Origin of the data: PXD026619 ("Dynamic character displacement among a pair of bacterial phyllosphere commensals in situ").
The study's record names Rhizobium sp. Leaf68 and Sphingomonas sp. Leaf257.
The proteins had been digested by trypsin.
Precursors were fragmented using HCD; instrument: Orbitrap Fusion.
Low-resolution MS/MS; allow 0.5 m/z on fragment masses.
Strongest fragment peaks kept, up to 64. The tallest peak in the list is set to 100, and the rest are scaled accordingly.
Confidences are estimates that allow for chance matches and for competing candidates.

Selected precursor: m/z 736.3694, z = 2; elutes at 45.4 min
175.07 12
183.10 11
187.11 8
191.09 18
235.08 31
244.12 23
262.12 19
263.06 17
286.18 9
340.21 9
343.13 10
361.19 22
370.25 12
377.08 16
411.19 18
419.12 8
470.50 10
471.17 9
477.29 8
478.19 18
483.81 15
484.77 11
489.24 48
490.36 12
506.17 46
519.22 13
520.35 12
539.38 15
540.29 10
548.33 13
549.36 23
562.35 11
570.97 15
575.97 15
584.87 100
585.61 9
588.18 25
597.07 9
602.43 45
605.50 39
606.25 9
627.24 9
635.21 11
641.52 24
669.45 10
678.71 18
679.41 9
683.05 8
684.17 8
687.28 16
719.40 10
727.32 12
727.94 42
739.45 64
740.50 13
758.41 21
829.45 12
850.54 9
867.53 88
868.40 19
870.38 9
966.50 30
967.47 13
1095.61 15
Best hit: DFNEVQHLQVSR
Match confidence: very high, 99%
Could also be: nothing close
Elemental formula: C63H98N20O21; Monoisotopic mass: 1470.7215 Da; Precursor error: +1.8 ppm; Explained intensity: 53%; Cleavages seen: 10 of 11; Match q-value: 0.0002; Neutral mass: 1470.724 Da
Fragment matches: 175.07 (y1) | 262.12 (y2) | 361.19 (y3) | 489.24 (y4) | 602.43 (y5) | 739.45 (y6) | 370.25 (y6²⁺) | 867.53 (y7) | 966.50 (y8) | 1095.61 (y9) | 548.33 (y9²⁺) | 605.50 (y10²⁺) | 263.06 (b2) | 377.08 (b3) | 506.17 (b4) | 870.38 (b7) | 244.12 (y2-H2O) | 588.18 (b5-NH3) | 235.08 (a2) | 478.19 (a4) | 727.32 (precursor-H2O²⁺) | 490.36 (y4 isotope) | 740.50 (y6 isotope) | 868.40 (y7 isotope) | 967.47 (y8 isotope)